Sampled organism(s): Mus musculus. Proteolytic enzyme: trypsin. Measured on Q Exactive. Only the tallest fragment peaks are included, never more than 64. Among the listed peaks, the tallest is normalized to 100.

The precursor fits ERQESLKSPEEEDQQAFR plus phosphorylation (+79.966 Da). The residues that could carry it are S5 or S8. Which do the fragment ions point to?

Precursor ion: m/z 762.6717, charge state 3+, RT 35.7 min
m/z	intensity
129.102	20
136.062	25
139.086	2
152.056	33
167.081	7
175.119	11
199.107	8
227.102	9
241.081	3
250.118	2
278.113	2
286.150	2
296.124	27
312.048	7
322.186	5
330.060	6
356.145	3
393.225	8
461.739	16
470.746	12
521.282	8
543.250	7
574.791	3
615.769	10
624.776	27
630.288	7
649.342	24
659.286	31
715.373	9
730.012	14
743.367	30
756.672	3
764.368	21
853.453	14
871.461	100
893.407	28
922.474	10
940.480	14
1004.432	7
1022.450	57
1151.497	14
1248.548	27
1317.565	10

There is a fit between b5 at 630.288, b6 at 743.367 and b7 at 871.461 and S8, and none between b5 at 630.288, b6 at 743.367 and b7 at 871.461 and S5. The modification is on S8: ERQESLKS[Phospho]PEEEDQQAFR.

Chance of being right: 99%
Identified fragments: 175.119 (y1), 199.107 (internal-PE-CO), 227.102 (internal-PE), 286.150 (b2), 322.186 (y2), 356.145 (internal-PEE), 393.225 (y3), 470.746 (b8-H3PO4 2+), 521.282 (y4), 543.250 (b4), 615.769 (y10-H2O 2+), 624.776 (y10 2+), 630.288 (b5), 649.342 (y5), 659.286 (y11-H3PO4 2+), 715.373 (a6), 730.012 (precursor-H3PO4 3+), 743.367 (b6), 756.672 (precursor-H2O 3+), 764.368 (y6), 853.453 (b7-H2O), 871.461 (b7), 893.407 (y7), 940.480 (b8-H3PO4), 1004.432 (y8-H2O), 1022.450 (y8), 1151.497 (y9), 1248.548 (y10), 1317.565 (y11-H3PO4)